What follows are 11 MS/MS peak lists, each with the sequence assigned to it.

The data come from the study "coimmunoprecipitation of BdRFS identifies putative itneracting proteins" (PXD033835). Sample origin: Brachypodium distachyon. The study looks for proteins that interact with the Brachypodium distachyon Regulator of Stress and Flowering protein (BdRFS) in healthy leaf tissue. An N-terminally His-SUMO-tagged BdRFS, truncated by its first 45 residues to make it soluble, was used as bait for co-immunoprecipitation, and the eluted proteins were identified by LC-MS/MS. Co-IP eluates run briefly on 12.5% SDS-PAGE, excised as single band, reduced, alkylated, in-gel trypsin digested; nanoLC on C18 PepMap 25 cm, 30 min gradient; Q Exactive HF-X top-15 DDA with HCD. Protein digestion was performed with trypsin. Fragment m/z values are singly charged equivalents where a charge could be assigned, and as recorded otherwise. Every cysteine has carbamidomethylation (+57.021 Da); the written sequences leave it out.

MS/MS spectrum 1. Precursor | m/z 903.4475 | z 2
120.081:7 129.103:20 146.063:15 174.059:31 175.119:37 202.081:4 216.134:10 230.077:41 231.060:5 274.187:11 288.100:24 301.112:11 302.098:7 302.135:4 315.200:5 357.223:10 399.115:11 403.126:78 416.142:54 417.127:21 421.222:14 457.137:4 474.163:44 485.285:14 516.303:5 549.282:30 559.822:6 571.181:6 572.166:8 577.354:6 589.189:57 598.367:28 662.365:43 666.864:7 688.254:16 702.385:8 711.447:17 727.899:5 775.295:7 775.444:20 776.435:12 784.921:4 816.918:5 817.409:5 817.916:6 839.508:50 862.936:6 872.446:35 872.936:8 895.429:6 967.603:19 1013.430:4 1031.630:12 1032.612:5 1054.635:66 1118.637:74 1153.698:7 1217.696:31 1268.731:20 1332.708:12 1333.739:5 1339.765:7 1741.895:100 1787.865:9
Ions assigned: 175.119 -> y1 | 274.187 -> y2 | 421.222 -> y3 | 549.282 -> y4 | 662.365 -> y5 | 775.444 -> y6 | 516.303 -> y8(2+) | 1118.637 -> y9 | 559.822 -> y9(2+) | 1217.696 -> y10 | 1332.708 -> y11 | 666.864 -> y11(2+) | 702.385 -> y12(2+) | 816.918 -> y14(2+) | 174.059 -> b1 | 288.100 -> b2 | 403.126 -> b3 | 474.163 -> b4 | 589.189 -> b5 | 688.254 -> b6 | 775.295 -> b7 | 357.223 -> y3-CH4SO | 485.285 -> y4-CH4SO | 598.367 -> y5-CH4SO | 711.447 -> y6-CH4SO | 839.508 -> y7-CH4SO | 967.603 -> y8-CH4SO | 1054.635 -> y9-CH4SO | 1153.698 -> y10-CH4SO | 1268.731 -> y11-CH4SO | 1339.765 -> y12-CH4SO | 784.921 -> y14-CH4SO(2+) | 457.137 -> b4-NH3 | 571.181 -> b5-H2O | 572.166 -> b5-NH3 | 1013.430 -> b9-H2O | 146.063 -> a1 | 202.081 -> internal-ND-CO | 216.134 -> internal-SK | 230.077 -> internal-ND | 301.112 -> internal-NDA | 302.098 -> internal-DAD | 302.135 -> internal-DVS | 315.200 -> internal-VSK | 416.142 -> internal-NDAD
Peptide: (ac)-MNDADVSKQILQM(ox)VR (firm)

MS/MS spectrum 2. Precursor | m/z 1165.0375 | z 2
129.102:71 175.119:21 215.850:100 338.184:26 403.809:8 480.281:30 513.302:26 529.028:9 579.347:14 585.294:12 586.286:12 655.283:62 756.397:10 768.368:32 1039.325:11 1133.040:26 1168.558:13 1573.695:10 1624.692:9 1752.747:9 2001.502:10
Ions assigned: 175.119 -> y1 | 338.184 -> y2 | 655.283 -> y5 | 768.368 -> y6 | 1168.558 -> y10 | 1573.695 -> y13 | 513.302 -> b5 | 756.397 -> b8 | 1133.040 -> parent-CH4SO(2+)
Peptide: GLVKDGADM(ox)EEGTLEIGMEYR (good)

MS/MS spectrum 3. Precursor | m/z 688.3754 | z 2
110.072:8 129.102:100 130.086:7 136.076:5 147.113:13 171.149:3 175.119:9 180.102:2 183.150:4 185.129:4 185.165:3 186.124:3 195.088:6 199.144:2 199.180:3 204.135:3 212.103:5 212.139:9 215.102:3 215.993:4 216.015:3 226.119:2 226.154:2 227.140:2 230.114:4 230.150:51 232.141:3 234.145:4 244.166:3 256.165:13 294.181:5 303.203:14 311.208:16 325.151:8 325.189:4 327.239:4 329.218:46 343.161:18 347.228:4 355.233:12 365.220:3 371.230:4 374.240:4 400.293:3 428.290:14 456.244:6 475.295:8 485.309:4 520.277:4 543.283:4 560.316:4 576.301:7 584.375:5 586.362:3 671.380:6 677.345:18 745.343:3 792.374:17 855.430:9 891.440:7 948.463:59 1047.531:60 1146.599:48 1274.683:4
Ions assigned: 147.113 -> y1 | 303.203 -> y3 | 576.301 -> y6 | 677.345 -> y7 | 792.374 -> y8 | 891.440 -> y9 | 948.463 -> y10 | 1047.531 -> y11 | 1146.599 -> y12 | 230.150 -> b2 | 329.218 -> b3 | 428.290 -> b4 | 485.309 -> b5 | 584.375 -> b6 | 129.102 -> y1-H2O | 130.086 -> y1-NH3 | 212.139 -> b2-H2O | 311.208 -> b3-H2O | 400.293 -> a4 | 171.149 -> internal-VV-CO | 199.144 -> internal-VV | 215.102 -> internal-VD | 256.165 -> internal-VVG | 327.239 -> internal-KVV | 355.233 -> internal-VVGV
Peptide: TKVVGVDTTGDGVK (firm)

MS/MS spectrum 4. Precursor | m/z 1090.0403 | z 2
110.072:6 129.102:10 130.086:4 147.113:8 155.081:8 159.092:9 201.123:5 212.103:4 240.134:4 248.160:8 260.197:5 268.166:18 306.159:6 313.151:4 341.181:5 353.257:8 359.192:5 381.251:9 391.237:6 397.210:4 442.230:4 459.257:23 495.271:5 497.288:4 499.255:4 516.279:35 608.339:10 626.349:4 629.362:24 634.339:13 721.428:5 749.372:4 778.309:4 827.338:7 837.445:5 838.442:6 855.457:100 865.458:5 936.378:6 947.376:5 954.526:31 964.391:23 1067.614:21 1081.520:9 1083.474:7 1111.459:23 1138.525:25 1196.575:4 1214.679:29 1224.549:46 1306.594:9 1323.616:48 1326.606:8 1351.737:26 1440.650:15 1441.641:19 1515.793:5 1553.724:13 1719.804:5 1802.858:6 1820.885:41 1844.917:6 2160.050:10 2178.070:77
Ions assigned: 147.113 -> y1 | 260.197 -> y2 | 391.237 -> y3 | 634.339 -> y5 | 749.372 -> y6 | 1138.525 -> y9 | 1326.606 -> y11 | 1440.650 -> y12 | 1553.724 -> y13 | 1820.885 -> y16 | 201.123 -> b2 | 359.192 -> b4 | 626.349 -> b7 | 954.526 -> b10 | 129.102 -> y1-H2O | 130.086 -> y1-NH3 | 240.134 -> b3-H2O | 341.181 -> b4-H2O | 608.339 -> b7-H2O | 721.428 -> b8-H2O | 1081.520 -> parent-NH3(2+) | 268.166 -> internal-PGL | 313.151 -> internal-GTPG | 381.251 -> internal-PGLI | 159.092 -> Imm-W | 1441.641 -> y12 M+1
Peptide: LSGTPGLINTSPYEDGWMIK (firm)
Probable co-eluting peptide: WFDTNYHFIVPELGPNTK, 2+, precursor 1089.54. Ions: 248.160 -> y2 | 459.257 -> y4 | 516.279 -> y5 | 629.362 -> y6 | 827.338 -> b6 | 855.457 -> y8 | 964.391 -> b7 | 1067.614 -> y10 | 1111.459 -> b8 | 1214.679 -> y11 | 1224.549 -> b9 | 1323.616 -> b10 | 1351.737 -> y12 | 1844.917 -> y16

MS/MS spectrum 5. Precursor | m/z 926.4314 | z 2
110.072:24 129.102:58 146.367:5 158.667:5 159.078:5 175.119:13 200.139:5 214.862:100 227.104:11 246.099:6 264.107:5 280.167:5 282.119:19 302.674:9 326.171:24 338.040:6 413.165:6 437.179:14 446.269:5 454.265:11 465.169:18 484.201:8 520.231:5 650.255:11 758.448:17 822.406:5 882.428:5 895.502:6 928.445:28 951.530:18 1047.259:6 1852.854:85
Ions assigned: 175.119 -> y1 | 446.269 -> y4 | 758.448 -> y8 | 895.502 -> y9 | 465.169 -> b4 | 650.255 -> b6 | 437.179 -> a4 | 110.072 -> Imm-H
Peptide: (pyro)-QDTHGQFCHGGVVLASR (good)

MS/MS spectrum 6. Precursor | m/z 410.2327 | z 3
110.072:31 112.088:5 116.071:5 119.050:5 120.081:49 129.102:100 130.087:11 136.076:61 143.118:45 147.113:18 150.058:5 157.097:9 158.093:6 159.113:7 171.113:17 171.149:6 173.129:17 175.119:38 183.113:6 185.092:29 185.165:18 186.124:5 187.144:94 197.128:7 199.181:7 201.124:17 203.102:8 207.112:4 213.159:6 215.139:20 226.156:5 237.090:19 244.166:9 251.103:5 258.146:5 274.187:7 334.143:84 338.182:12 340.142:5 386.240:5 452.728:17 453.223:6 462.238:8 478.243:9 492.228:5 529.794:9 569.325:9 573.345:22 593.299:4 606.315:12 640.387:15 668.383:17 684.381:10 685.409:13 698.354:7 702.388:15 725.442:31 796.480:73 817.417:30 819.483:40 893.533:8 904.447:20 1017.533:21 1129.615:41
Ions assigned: 150.058 -> y1 | 237.090 -> y2 | 334.143 -> y3 | 462.238 -> y4 | 338.182 -> y6(2+) | 529.794 -> y9(2+) | 1129.615 -> y10 | 171.113 -> b2 | 668.383 -> b6 | 143.118 -> a2 | 640.387 -> a6 | 112.088 -> Imm-R-NH3
Peptide: VANRLNVKPSM (firm)

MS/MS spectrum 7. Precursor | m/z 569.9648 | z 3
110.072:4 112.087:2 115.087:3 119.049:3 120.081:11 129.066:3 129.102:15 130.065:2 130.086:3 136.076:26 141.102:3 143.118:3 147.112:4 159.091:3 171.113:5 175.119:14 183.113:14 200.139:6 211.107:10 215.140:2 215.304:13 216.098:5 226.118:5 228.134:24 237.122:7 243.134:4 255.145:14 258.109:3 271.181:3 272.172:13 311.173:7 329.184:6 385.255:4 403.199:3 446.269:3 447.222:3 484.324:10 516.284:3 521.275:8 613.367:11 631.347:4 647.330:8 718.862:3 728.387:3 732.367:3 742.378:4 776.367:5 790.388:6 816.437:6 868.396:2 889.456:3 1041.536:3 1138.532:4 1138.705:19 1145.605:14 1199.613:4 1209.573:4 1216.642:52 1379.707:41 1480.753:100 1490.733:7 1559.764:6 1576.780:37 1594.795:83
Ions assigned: 175.119 -> y1 | 272.172 -> y2 | 385.255 -> y3 | 484.324 -> y4 | 613.367 -> y5 | 728.387 -> y6 | 516.284 -> y8(2+) | 1145.605 -> y9 | 1216.642 -> y10 | 1379.707 -> y11 | 1480.753 -> y12 | 1594.795 -> y13 | 228.134 -> b2 | 329.184 -> b3 | 718.862 -> b12(2+) | 255.145 -> y2-NH3 | 1199.613 -> y10-NH3 | 732.367 -> y12-NH3(2+) | 1576.780 -> y13-H2O | 211.107 -> b2-NH3 | 311.173 -> b3-H2O | 200.139 -> a2 | 216.098 -> internal-NT | 112.087 -> Imm-R-NH3 | 120.081 -> Imm-F | 136.076 -> Imm-Y
Peptide: INTYANFRDEVLPR (firm)

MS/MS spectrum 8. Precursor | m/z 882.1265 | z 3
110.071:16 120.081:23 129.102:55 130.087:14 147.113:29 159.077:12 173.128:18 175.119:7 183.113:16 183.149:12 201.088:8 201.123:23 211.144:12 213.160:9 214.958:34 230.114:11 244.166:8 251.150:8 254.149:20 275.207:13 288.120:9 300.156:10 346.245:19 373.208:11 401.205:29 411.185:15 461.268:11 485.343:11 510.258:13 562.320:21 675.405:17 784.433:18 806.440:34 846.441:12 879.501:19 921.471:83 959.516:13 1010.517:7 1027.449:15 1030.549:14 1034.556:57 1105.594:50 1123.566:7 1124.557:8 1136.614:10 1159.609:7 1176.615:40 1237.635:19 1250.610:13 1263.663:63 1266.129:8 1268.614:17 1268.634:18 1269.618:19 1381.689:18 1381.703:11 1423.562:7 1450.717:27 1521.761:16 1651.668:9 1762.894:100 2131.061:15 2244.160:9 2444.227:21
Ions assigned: 147.113 -> y1 | 275.207 -> y2 | 346.245 -> y3 | 461.268 -> y4 | 562.320 -> y5 | 675.405 -> y6 | 806.440 -> y7 | 921.471 -> y8 | 1034.556 -> y9 | 1105.594 -> y10 | 1176.615 -> y11 | 1263.663 -> y12 | 2131.061 -> y20 | 2244.160 -> y21 | 2444.227 -> y23 | 1266.129 -> y24(2+) | 201.123 -> b2 | 401.205 -> b4 | 784.433 -> b7 | 1010.517 -> b9 | 1124.557 -> b10 | 1268.614 -> b12 | 1381.703 -> b13 | 129.102 -> y1-H2O | 130.087 -> y1-NH3 | 1159.609 -> y11-NH3 | 183.113 -> b2-H2O | 254.149 -> b3-H2O | 1250.610 -> b12-H2O | 1450.717 -> b14-H2O | 1521.761 -> b15-H2O | 173.128 -> a2 | 244.166 -> a3 | 373.208 -> a4 | 159.077 -> internal-SA | 201.088 -> internal-AE | 230.114 -> internal-SAA | 288.120 -> internal-SAE | 300.156 -> internal-ALD | 1269.618 -> b12 M+1
Peptide: LSAEINRPENSGLSAALDMLTDAKK (firm)

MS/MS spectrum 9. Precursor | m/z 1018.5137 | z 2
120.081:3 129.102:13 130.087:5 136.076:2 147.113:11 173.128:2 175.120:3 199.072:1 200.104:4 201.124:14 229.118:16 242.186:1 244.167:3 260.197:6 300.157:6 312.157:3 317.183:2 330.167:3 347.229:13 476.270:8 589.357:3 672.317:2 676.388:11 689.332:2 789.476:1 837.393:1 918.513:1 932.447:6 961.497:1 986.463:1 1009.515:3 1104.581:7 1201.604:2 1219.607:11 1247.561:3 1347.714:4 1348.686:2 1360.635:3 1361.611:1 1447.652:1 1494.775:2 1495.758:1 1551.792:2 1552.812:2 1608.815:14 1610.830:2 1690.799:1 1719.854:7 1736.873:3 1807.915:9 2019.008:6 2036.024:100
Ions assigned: 147.113 -> y1 | 260.197 -> y2 | 347.229 -> y3 | 476.270 -> y4 | 589.357 -> y5 | 676.388 -> y6 | 789.476 -> y7 | 918.513 -> y8 | 1104.581 -> y10 | 1219.607 -> y11 | 1347.714 -> y12 | 1494.775 -> y13 | 1551.792 -> y14 | 1608.815 -> y15 | 1736.873 -> y16 | 1807.915 -> y17 | 229.118 -> b2 | 300.157 -> b3 | 689.332 -> b7 | 932.447 -> b9 | 1247.561 -> b12 | 1360.635 -> b13 | 1447.652 -> b14 | 129.102 -> y1-H2O | 130.087 -> y1-NH3 | 242.186 -> y2-H2O | 1201.604 -> y11-H2O | 1719.854 -> y16-NH3 | 672.317 -> b13-NH3(2+) | 201.124 -> a2 | 1009.515 -> parent-H2O(2+) | 2036.024 -> parent | 200.104 -> internal-AQ | 312.157 -> internal-EIS-H2O | 330.167 -> internal-EIS | 120.081 -> Imm-F
Peptide: DIAQGGFKDGEEISLESLK (firm)

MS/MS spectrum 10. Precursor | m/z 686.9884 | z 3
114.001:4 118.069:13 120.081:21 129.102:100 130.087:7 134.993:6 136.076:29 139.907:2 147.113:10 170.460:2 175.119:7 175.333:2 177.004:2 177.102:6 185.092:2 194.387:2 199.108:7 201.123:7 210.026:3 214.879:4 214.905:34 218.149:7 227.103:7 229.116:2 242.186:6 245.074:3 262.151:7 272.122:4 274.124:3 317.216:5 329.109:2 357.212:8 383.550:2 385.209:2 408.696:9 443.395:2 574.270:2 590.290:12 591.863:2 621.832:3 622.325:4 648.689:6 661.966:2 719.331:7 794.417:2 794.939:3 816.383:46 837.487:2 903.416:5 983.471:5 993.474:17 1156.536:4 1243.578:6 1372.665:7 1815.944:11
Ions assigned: 175.119 -> y1 | 262.151 -> y2 | 590.290 -> y5 | 719.331 -> y6 | 816.383 -> y7 | 408.696 -> y7(2+) | 903.416 -> y8 | 993.474 -> b8 | 1156.536 -> b9 | 1243.578 -> b10 | 177.102 -> a2 | 120.081 -> Imm-F | 136.076 -> Imm-Y
Peptide: GFQIRDFEYSPEAQESR (good)

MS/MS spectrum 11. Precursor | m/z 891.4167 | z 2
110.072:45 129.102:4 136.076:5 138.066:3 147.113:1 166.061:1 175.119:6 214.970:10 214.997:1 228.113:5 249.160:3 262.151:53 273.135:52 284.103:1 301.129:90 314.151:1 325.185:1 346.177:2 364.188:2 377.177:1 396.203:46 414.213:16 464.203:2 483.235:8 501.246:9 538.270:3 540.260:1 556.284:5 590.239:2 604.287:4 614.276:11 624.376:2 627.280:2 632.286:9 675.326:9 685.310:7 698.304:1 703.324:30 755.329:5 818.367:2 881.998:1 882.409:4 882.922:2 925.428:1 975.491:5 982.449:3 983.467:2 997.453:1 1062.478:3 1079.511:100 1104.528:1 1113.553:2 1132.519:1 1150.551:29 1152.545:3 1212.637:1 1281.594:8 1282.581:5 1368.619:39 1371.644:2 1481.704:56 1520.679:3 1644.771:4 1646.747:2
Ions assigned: 175.119 -> y1 | 262.151 -> y2 | 377.177 -> y3 | 464.203 -> y4 | 627.280 -> y5 | 698.304 -> y6 | 755.329 -> y7 | 925.428 -> y9 | 982.449 -> y10 | 1079.511 -> y11 | 540.260 -> y11(2+) | 1150.551 -> y12 | 1281.594 -> y13 | 1368.619 -> y14 | 1481.704 -> y15 | 1644.771 -> y16 | 301.129 -> b2 | 414.213 -> b3 | 501.246 -> b4 | 632.286 -> b5 | 703.324 -> b6 | 1520.679 -> b15 | 1062.478 -> y11-NH3 | 396.203 -> b3-H2O | 483.235 -> b4-H2O | 614.276 -> b5-H2O | 685.310 -> b6-H2O | 273.135 -> a2 | 604.287 -> a5 | 675.326 -> a6 | 882.409 -> parent-H2O(2+) | 325.185 -> internal-PGGL | 346.177 -> internal-YLS-H2O | 364.188 -> internal-YLS | 110.072 -> Imm-H | 136.076 -> Imm-Y
Peptide: HYLSMAPGGLGAYSDSR (firm)